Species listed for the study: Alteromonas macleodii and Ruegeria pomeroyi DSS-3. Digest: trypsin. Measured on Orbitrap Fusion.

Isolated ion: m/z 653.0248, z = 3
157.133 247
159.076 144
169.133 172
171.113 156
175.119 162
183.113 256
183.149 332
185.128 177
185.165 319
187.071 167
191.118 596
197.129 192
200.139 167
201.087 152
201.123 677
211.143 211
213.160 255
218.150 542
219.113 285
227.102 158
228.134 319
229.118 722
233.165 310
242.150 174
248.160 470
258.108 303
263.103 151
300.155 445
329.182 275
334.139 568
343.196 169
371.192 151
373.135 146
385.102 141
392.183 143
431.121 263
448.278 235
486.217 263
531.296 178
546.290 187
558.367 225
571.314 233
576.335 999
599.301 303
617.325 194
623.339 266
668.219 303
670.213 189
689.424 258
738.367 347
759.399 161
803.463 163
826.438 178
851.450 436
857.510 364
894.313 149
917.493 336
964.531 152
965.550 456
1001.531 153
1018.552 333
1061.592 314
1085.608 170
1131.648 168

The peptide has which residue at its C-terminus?
Lysine, symbol K.

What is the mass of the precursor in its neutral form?
Multiplying (m/z − 1.00728) by 3 gives a neutral mass of 1956.053 Da.

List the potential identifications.
1) LDAEGLVQLTNNLGATVTK, 0.99

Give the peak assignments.
- y6+, 576.335
- b2+, 229.118
- a2+, 201.123
- y2+, 248.160
- b3+, 300.155
- y9+, 917.493
- y10+, 1018.552
- b6+, 599.301
- internal AEG, 258.108
- internal LTN, 329.182
- b5+, 486.217
- y7+, 689.424
- y4+, 448.278
- b8+, 826.438
- internal LGA, 242.150
- internal QLT, 343.196
- y11+, 1131.648
- y8+, 803.463
- y10-NH3+, 1001.531
- internal AEGL, 371.192
- internal DAEG, 373.135

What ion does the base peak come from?
At m/z 576.335: y6+, corresponding to the last 6 residues (GATVTK), charge 1+.

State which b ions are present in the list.
b2, b3, b5, b6 and b8.